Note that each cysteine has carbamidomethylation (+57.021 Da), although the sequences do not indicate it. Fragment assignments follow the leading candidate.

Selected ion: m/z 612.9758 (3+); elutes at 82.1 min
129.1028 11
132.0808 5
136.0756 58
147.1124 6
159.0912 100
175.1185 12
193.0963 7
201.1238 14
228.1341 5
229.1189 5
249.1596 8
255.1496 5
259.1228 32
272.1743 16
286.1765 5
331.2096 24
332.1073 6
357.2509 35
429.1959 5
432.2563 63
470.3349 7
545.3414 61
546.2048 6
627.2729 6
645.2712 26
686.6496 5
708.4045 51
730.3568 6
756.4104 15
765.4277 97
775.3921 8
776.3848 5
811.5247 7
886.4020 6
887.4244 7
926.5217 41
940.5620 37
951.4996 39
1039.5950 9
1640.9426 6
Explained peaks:
175.1185: y1 +R
331.2096: y3 +GV
432.2563: y4 +T
545.3414: y5 +L
708.4045: y6 +Y
765.4277: y7 +G
951.4996: y8 +W
429.1959: b4
645.2712: b6 +TD
886.4020: b8 +LQ
627.2729: b6-H2O
286.1765: a3
201.1238: int(DL-CO)
229.1189: int(DL)
332.1073: int(DTD)
136.0756: imm(Y)
159.0912: imm(W)
Possible peptides: {"VN(deam)VDTDLQWGYLTGVR": "very likely"}
Modified residues: deamidation on N2 | Molecular formula: C82H125N21O27 | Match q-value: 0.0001 | From protein: Fructose-bisphosphate aldolase (SMACR_08213, A0A8S8ZDL3) | Species: Sordaria macrospora

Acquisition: organism=Sordaria macrospora. Sample conditions: strain: R19027 (wild type); genotype: wild type; genome: PRJNA391581; material: mycelium; time: 7 days; medium: BMM liquid medium; method: trypsin digestion, pH 8. The proteins underwent trypsin digestion.